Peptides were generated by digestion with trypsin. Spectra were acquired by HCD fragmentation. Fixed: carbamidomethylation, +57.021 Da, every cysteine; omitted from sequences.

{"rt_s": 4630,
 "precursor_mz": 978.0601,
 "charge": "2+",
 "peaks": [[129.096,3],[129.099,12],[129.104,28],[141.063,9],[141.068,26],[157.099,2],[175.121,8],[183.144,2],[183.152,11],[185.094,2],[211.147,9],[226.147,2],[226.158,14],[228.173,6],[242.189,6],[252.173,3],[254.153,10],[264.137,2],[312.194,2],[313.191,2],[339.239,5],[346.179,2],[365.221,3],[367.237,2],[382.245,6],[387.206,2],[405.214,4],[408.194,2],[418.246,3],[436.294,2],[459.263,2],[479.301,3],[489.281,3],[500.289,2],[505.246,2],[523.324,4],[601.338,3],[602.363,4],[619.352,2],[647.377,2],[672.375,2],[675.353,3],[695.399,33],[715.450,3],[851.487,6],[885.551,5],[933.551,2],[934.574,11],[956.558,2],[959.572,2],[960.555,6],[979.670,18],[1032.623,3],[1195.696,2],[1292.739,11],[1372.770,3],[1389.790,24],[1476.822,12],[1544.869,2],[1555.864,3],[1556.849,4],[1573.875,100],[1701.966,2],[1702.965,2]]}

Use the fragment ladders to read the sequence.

Precursor: m/z 978.0601; charge: 2+; neutral mass: 1954.106 Da.

y-ion ladder, read starting at the C-terminus, from H2O plus a proton (19.018):
y1 175.121: +156.103 = R
y? 418.246: +243.125 = a gap that could be D + K, or R + S
y? 489.281: +71.035 = A
y? 602.363: +113.082 = L/I
y? 715.450: +113.087 = L/I
y? 885.551: +170.101 = a gap that could be A + V, or G + L/I
y? 1032.623: +147.072 = F
y? 1195.696: +163.073 = Y
y? 1292.739: +97.043 = P
y? 1389.790: +97.051 = P
y? 1476.822: +87.032 = S
y? 1573.875: +97.053 = P
y? 1701.966: +128.091 = K
Delta (MH+ - last y): 253.15 = a gap that could be P + R

Reading from the N-terminal end, the b series starts at a proton (1.007):
b1 141.068: +140.061 = P with the terminal +43.01
b2 254.153: +113.085 = L/I
b3 382.245: +128.092 = K
b4 479.301: +97.056 = P

Partial sequence: (carb)-PLKPSPPYF[gap 170.101]LLA[gap 243.125]R. Mass does not tell L from I, so L stands for either.

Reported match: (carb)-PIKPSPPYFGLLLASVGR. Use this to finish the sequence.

170.101: GL, 170.106 by calculation
243.125: SVG, 243.122 by calculation
The peptide's calculated mass is 1954.104 Da.

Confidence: 99%
Marked peaks:
- b1, 141.068
- y1, 175.121
- int. PS, 185.094
- a2, 226.158
- int. IK, 242.189
- b2, 254.153
- int. IKP, 339.239
- b3-NH3, 365.221
- b3, 382.245
- int. PYF, 408.194
- y4, 418.246
- b4, 479.301
- y5, 489.281
- int. PPYF, 505.246
- y6, 602.363
- int. PPYFGL, 675.353
- y13++, 695.399
- y7, 715.450
- y16++, 851.487
- y9, 885.551
- y10, 1032.623
- y11, 1195.696
- y12, 1292.739
- y13-NH3, 1372.770
- y13, 1389.790
- y14, 1476.822
- y15-H2O, 1555.864
- y15-NH3, 1556.849
- y15, 1573.875
- y16, 1701.966
- y16 iso1, 1702.965